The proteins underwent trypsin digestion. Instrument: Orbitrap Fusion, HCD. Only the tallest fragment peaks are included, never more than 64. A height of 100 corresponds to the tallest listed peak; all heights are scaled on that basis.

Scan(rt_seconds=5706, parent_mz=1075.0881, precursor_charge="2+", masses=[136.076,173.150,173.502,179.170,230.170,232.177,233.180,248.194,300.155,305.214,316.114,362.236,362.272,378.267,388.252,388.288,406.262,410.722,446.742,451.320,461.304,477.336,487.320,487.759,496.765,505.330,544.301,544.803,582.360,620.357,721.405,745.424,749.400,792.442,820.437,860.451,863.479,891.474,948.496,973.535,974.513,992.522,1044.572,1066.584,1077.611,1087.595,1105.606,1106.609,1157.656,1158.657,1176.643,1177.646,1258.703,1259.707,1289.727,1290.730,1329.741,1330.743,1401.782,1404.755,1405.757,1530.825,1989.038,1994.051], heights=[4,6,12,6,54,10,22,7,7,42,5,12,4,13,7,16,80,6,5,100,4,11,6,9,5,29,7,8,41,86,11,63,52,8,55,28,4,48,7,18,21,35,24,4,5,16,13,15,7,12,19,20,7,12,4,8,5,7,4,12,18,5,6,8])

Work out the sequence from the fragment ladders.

The neutral mass calculated from the precursor m/z 1075.0881 and charge 2+ is 2148.162 Da.

From a start of water plus a proton (19.018), the y ions read from the C-terminal end:
y1 451.320: +432.302 = K(+304.21)
y2 582.360: +131.040 = M
y3 745.424: +163.064 = Y
y4 860.451: +115.027 = D
y5 973.535: +113.084 = L/I
y6 1044.572: +71.037 = A
y7 1157.656: +113.084 = L/I
y8 1258.703: +101.047 = T
y9 1329.741: +71.038 = A
Intact peptide (MH+) less the final y ion: 819.43 = a gap, left open

Start at 1.007 (a proton) and follow the b series from the N-terminus:
b1 406.262: +405.255 = T with the terminal +304.21
b2 505.330: +99.068 = V
b3 620.357: +115.027 = D
b4 749.400: +129.043 = E
b5 820.437: +71.037 = A
b6 891.474: +71.037 = A
b7 992.522: +101.048 = T
b8 1105.606: +113.084 = L/I
b9 1176.643: +71.037 = A
b10 1289.727: +113.084 = L/I
b11 1404.755: +115.028 = D
Subtract the last b ion from the whole peptide (MH+, less water): 726.40 = a gap, left open

The peptide that matches is (+304.21)-TVDEAATLALDYMK(+304.21), with a calculated mass of 2148.163 Da. Caveat: nothing in these steps tells L from I.

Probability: 0.99
What each peak is:
imm. Y 136.076
internal-ALD 300.155
whole tag 305.214
internal-DEA 316.114
a1+ 378.267
b1+ 406.262
y1+ 451.320
a2+ 477.336
b2-H2O+ 487.320
b2+ 505.330
y2+ 582.360
b3+ 620.357
a4+ 721.405
y3+ 745.424
b4+ 749.400
a5+ 792.442
b5+ 820.437
y4+ 860.451
a6+ 863.479
b6+ 891.474
y5+ 973.535
b7-H2O+ 974.513
b7+ 992.522
y6+ 1044.572
prec-NH3++ 1066.584
a8+ 1077.611
b8-H2O+ 1087.595
b8+ 1105.606
b8+ isotope 1106.609
y7+ 1157.656
b9+ 1176.643
b9+ isotope 1177.646
y8+ 1258.703
y8+ isotope 1259.707
b10+ 1289.727
y9+ 1329.741
y9+ isotope 1330.743
b11+ 1404.755
b11+ isotope 1405.757